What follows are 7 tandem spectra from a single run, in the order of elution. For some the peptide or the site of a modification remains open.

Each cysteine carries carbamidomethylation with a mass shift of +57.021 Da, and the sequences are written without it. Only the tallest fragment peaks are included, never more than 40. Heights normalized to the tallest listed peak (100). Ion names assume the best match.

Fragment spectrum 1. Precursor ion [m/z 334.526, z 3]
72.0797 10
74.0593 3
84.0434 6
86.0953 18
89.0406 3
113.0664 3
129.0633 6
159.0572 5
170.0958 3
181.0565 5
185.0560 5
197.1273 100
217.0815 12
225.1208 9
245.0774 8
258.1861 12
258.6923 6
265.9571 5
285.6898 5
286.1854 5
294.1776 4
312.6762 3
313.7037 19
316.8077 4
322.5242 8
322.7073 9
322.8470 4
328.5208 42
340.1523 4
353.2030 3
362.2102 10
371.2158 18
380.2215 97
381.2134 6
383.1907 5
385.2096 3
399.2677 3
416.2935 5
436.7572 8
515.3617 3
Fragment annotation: 416.29: y3; 515.36: y4; 258.19: y4 2+; 322.71: y5 2+; 380.22: y6 2+; 436.76: y7 2+; 286.19: y2-NH3; 399.27: y3-NH3; 313.70: y5-H2O 2+; 371.22: y6-H2O 2+; 225.12: b2-H2O; 340.15: b3-H2O; 328.52: p-H2O 3+; 217.08: int. DE-CO; 245.08: int. DE; 72.08: Imm-V; 84.04: Imm-E-H2O; 86.10: Imm-L/I
Interpretation: EIDEVIKR
How sure: 99%
Backbone bonds with an ion: 5 of 7; Protein: aldehyde dehydrogenase (NAD(+)) (L484_014994, W9RMT5)

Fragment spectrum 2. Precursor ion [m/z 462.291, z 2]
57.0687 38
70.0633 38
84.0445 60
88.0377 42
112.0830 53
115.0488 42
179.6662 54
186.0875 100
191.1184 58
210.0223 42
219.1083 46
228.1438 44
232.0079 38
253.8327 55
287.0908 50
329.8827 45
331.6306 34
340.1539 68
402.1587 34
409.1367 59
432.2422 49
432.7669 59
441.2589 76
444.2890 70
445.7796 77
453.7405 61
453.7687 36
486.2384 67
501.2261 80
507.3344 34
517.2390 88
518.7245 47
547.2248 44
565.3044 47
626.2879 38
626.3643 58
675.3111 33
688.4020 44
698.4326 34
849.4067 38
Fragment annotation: 228.14: b2; 70.06: Imm-P
Interpretation: RAPPLLTR
How sure: 60%

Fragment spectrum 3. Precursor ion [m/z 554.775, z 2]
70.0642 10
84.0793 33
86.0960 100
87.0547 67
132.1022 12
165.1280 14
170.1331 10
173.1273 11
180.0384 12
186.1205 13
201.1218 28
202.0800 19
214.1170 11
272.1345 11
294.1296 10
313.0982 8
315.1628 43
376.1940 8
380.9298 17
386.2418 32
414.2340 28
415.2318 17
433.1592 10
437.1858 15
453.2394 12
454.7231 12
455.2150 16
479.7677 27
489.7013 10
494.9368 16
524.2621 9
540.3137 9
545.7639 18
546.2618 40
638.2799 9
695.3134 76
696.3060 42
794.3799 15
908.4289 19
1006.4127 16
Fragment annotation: 638.28: y5; 695.31: y6; 794.38: y7; 908.43: y8; 454.72: y8 2+; 201.12: b2; 315.16: b3; 414.23: b4; 272.13: y2-NH3; 453.24: b5-H2O; 173.13: a2; 386.24: a4; 545.76: p-H2O 2+; 546.26: p-NH3 2+; 202.08: int. SN; 214.12: int. NV; 86.10: Imm-L/I; 87.05: Imm-N
Interpretation: LSNVGDSFNR
How sure: 90%
Backbone bonds with an ion: 4 of 9; Protein: Glycine-rich RNA-binding protein 2 (L484_004070, W9QHY3)

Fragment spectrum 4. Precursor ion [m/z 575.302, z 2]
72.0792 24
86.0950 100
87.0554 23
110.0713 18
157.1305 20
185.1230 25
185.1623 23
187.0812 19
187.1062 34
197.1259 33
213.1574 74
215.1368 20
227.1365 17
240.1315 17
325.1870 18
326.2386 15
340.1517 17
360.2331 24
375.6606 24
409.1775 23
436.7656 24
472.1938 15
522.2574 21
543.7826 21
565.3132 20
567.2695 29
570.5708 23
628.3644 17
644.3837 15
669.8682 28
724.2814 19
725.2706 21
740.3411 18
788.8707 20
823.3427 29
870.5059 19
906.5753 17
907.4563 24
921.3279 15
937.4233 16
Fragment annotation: 565.31: y4; 907.46: y7; 340.15: b3-H2O; 567.27: b5-H2O; 215.14: a2; 86.10: Imm-L/I; 87.06: Imm-N
Interpretation: ELDNINYLR
How sure: 90%
Backbone bonds with an ion: 2 of 8; Protein: Nuclear matrix constituent protein 1-like protein (L484_009144, W9R5Q2)

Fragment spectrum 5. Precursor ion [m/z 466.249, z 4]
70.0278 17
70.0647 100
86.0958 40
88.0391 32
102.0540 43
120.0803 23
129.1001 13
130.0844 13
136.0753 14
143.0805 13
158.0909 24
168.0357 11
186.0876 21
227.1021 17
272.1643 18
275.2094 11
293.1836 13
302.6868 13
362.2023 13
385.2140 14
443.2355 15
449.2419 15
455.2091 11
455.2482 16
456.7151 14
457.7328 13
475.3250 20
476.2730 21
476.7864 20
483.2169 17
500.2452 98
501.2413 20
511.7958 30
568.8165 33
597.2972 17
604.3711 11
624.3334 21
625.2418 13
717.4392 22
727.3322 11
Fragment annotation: 275.21: y2; 475.33: y4; 604.37: y5; 302.69: y5 2+; 717.44: y6; 476.27: y8 2+; 511.80: y9 2+; 568.82: y10 2+; 385.21: b3; 500.25: b4; 597.30: b5; 129.10: y1-H2O; 130.08: y1-NH3; 624.33: y11-H2O 2+; 483.22: b4-NH3; 158.09: int. NA-CO; 186.09: int. NA; 227.10: int. PE; 70.06: Imm-P; 86.10: Imm-L/I; 88.04: Imm-D; 102.05: Imm-E; 120.08: Imm-F
Interpretation: RLDDPENASFLESIKK
How sure: 99%
Backbone bonds with an ion: 10 of 15; Protein: UBA and UBX domain-containing protein (L484_014152, W9RY20)

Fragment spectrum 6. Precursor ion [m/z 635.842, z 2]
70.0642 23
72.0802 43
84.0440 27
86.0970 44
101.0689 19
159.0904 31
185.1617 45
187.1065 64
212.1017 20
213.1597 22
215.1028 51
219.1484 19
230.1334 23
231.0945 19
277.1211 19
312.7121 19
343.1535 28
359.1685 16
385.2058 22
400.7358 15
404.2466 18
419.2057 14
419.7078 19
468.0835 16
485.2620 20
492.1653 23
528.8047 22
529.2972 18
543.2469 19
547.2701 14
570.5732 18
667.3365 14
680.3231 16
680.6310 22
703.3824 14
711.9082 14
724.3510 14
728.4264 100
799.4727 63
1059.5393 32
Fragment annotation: 404.25: y4; 728.43: y7; 799.47: y8; 528.80: y10 2+; 215.10: b2; 543.25: b5; 187.11: a2; 212.10: int. PN; 70.06: Imm-P; 72.08: Imm-V; 86.10: Imm-L/I; 159.09: Imm-W
Interpretation: DVAWAPNLGSLK
How sure: 90%
Backbone bonds with an ion: 4 of 11; Protein: Protein SEC13-like protein (L484_026263, W9R6B1)

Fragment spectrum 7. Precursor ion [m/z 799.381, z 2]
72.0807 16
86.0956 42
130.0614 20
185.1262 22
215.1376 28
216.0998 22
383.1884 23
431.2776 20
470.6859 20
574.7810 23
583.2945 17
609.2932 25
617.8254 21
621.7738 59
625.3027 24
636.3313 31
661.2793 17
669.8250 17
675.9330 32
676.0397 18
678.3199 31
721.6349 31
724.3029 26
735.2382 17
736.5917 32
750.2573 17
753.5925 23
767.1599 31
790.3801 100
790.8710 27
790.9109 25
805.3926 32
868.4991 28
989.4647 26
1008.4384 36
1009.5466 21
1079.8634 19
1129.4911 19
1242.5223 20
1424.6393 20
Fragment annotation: 609.29: y5; 724.30: y6; 1008.44: y8; 1242.52: y10; 621.77: y10 2+; 678.32: y11 2+; 989.46: b8; 215.14: a2; 790.38: p-H2O 2+; 790.87: p-NH3 2+; 86.10: Imm-L/I
Interpretation: ELLSFFHDMATMR
How sure: 90%
Backbone bonds with an ion: 5 of 12; Protein: Pyruvate dehydrogenase E1 component subunit alpha-1 (L484_000057, W9SMJ1)

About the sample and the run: Organism(s): Morus alba. The sample: material: suspension culture cells; extract: total protein, phenol extraction, tryptic digest. Protease: trypsin. The instrument was 6550 iFunnel Q-TOF LC/MS, and the fragmentation method was CID.